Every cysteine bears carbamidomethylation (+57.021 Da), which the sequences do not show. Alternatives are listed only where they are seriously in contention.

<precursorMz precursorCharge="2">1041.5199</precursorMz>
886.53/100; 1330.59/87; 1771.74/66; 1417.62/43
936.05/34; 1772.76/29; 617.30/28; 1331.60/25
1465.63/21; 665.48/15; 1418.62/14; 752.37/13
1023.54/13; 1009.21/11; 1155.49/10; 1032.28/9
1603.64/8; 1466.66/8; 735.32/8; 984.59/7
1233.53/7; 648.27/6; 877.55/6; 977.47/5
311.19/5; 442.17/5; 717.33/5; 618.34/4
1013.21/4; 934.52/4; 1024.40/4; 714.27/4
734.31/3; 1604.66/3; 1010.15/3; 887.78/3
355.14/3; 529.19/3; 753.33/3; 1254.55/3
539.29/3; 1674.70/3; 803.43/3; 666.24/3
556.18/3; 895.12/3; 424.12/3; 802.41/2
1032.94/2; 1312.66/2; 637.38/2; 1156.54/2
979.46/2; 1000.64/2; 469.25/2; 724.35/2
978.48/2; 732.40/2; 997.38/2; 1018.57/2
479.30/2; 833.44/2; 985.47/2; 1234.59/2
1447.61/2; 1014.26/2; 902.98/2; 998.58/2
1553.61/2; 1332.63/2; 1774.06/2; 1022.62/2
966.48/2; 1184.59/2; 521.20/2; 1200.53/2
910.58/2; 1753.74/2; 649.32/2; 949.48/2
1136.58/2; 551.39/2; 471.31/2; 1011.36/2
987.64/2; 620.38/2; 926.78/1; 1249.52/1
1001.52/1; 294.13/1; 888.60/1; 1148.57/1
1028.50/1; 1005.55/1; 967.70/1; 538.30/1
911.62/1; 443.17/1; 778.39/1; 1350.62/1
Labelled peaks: 617.30 [y5] | 934.52 [y8 +TTD] | 1233.53 [y11 +PTT] | 1330.59 [y12 +P] | 1417.62 [y13 +S] | 1603.64 [y14 +W] | 802.41 [y14++] | 1674.70 [y15 +A] | 1771.74 [y16 +P] | 886.53 [y16++] | 936.05 [y17++ +V] | 984.59 [y18++ +P] | 311.19 [b3 +NPV] | 752.37 [b7] | 1249.52 [b12] | 1350.62 [b13 +T] | 1465.63 [b14 +D] | 714.27 [y6-H2O] | 1312.66 [y12-H2O] | 648.27 [b6-NH3] | 734.31 [b7-H2O] | 735.32 [b7-NH3] | 637.38 [a6] | 724.35 [a7] | 665.48 [b6 or y12++] | 1032.28 [parent-H2O++] | 618.34 [y5 M+1] | 649.32 [b6-NH3 M+1] | 753.33 [b7 M+1] | 1234.59 [y11 M+1] | 1331.60 [y12 M+1] | 1418.62 [y13 M+1] | 1466.66 [b14 M+1] | 1604.66 [y14 M+1] | 1772.76 [y16 M+1]
Best match: NPVPAWSPPTTTTDPMLEK - 0.99
Theoretical neutral mass: 2081.0139 Da; Bonds covered: 12 of 18; Observed mass: 2081.025 Da; Residues the ladder does not order: P9-T11, P15-K19

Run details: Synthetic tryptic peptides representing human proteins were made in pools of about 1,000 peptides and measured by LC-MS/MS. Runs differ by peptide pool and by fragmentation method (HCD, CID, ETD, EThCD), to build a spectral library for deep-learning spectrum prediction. Experimental condition: run type: standard; material: synthetic tryptic peptide pool. Fragmentation was carried out by CID, with Orbitrap Fusion ETD as the instrument. Fragment m/z values are accurate only to about 0.5. Material: synthetic peptides.